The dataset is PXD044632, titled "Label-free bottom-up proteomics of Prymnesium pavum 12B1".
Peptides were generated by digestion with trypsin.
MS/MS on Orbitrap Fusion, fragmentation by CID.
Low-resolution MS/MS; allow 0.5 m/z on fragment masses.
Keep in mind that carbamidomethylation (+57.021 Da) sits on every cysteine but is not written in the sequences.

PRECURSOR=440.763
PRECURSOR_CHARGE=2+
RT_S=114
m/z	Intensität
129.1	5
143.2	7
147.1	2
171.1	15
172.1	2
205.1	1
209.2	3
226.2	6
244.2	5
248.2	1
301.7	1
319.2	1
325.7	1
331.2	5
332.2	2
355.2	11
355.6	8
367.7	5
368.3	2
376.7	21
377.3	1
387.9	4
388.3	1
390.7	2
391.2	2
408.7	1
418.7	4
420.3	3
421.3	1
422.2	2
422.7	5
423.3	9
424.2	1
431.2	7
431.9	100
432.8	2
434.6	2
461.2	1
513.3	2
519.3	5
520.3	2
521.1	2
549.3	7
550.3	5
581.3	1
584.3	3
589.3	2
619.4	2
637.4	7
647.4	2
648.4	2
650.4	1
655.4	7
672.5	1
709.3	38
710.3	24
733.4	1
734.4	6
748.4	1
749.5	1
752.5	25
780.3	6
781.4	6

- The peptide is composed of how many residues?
  It has 9 residues.

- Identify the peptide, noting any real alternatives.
  KPAAAPTPK
Estimated confidence: firm

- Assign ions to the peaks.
  129.1,y1-18
209.2,b2-17
244.2,y2
376.7,y8(2+)
422.2,b5-17
431.9,prec-18(2+)
519.3,b6-17
520.3,b6-17+i
584.3,y6
655.4,y7
752.5,y8